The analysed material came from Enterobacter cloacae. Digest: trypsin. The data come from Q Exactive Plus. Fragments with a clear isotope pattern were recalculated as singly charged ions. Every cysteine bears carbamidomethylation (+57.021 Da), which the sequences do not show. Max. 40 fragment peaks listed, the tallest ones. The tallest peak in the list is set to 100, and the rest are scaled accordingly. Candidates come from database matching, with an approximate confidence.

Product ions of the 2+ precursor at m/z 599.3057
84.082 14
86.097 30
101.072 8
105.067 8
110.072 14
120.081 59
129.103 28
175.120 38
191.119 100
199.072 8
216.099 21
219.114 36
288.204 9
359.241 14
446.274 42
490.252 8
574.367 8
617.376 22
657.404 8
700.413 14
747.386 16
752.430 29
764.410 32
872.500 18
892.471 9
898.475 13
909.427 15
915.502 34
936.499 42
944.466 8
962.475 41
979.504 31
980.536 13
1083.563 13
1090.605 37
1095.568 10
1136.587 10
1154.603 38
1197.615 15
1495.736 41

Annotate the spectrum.
ion	m/z
y1	175.120
y2	288.204
y3	359.241
y4	446.274
y5	617.376
y6	764.410
y7	892.471
y8	979.504
y8²⁺	490.252
b2	219.114
y6-CH4SO	700.413
y6-NH3	747.386
y8-CH4SO	915.502
y8-NH3	962.475
a2	191.119
precursor	1197.615
internal-SQ	216.099
Imm-L/I	86.097
Imm-Q	101.072
Imm-F	120.081

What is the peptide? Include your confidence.
AFSQM[+15.9949]K[+43.0058]SAIR
Match probability: 0.90

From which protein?
Aminotransferase (HWQ14_19620, A0A7H8UIM2), residues 271 to 280.

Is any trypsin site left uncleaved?
No missed cleavages.